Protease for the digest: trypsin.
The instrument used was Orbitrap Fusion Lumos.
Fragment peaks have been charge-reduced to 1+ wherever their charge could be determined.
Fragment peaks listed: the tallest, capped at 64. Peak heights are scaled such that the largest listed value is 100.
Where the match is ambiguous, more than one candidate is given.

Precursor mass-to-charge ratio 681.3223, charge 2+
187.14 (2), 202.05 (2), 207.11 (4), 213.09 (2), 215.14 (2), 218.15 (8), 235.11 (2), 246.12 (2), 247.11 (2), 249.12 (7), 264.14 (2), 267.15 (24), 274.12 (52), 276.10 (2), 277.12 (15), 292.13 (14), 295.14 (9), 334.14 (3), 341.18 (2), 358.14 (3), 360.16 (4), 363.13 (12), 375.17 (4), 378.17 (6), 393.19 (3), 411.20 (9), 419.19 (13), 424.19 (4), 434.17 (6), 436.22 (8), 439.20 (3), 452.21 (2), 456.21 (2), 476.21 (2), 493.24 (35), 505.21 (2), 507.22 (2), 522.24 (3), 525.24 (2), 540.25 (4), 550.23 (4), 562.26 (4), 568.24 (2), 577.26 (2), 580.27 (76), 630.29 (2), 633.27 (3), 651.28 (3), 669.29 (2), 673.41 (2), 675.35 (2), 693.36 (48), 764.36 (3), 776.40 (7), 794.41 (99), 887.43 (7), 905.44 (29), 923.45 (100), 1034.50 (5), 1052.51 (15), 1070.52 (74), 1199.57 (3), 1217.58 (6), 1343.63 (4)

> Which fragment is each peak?
218.15  y2
436.22  y3
493.24  y4
580.27  y5
693.36  y6
794.41  y7
923.45  y8
1070.52  y9
1217.58  y10
292.13  b3
439.20  b4
568.24  b5
669.29  b6
419.19  y3-NH3
476.21  y4-NH3
562.26  y5-H2O
675.35  y6-H2O
776.40  y7-H2O
905.44  y8-H2O
1052.51  y9-H2O
1199.57  y10-H2O
274.12  b3-H2O
550.23  b5-H2O
651.28  b6-H2O
764.36  b7-H2O
264.14  a3
411.20  a4
540.25  a5
187.14  internal TL-CO
207.11  internal SF-CO
215.14  internal TL
235.11  internal SF
249.12  internal FE-CO
267.15  internal FF-CO
276.10  internal GW[Dioxidation]
277.12  internal FE
295.14  internal FF
360.16  internal FET-H2O
363.13  internal SGW[Dioxidation]
378.17  internal FET
424.19  internal FFE
434.17  internal SGW[Dioxidation]A
525.24  internal FFET

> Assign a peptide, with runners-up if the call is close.
GSFFETLSGW[Dioxidation]AK
ID confidence: probable, 90%
Lower-ranked matches: none found

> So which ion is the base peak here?
The m/z 923.45 peak is y8, meaning the last 8 residues (ETLSGWAK), charge 1+.

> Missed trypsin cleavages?
Zero missed sites.